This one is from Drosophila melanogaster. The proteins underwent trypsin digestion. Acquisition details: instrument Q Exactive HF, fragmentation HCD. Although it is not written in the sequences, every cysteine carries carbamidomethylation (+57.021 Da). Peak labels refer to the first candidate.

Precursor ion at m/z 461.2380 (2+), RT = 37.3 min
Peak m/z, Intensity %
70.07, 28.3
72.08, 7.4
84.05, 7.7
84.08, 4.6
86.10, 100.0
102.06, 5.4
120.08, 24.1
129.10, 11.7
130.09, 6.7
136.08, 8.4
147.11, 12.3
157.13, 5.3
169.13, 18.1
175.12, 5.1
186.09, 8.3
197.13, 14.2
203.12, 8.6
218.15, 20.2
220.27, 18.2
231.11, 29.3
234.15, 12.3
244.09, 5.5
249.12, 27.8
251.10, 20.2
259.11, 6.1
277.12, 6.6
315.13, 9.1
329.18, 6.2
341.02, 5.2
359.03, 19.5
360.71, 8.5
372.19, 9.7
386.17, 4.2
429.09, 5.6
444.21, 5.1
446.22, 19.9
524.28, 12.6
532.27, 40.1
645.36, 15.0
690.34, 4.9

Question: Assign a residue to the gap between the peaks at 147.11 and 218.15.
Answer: They sit 71.04 apart, and that matches alanine (A) (residue mass 71.04).

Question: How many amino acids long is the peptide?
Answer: 8 residues in total.

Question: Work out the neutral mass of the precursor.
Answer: Take the m/z, subtract 1.00728, multiply what remains by 2, and you get 920.461 Da.

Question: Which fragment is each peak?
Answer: 84.05 is E-H2O immonium, 84.08 is K-NH3 immonium, 86.10 is L/I immonium, 102.06 is a1, 120.08 is F immonium, 129.10 is y1-H2O, 130.09 is y1-NH3, 147.11 is y1, 218.15 is y2, 244.09 is int(NE), 249.12 is a2, 259.11 is b2-H2O, 277.12 is b2, 315.13 is int(ANE), 329.18 is y3-H2O, 372.19 is b3-H2O, 386.17 is int(ANEA), 444.21 is y4-NH3, 532.27 is y5, 645.36 is y6

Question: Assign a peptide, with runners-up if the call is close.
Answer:
* EFLANEAK	0.98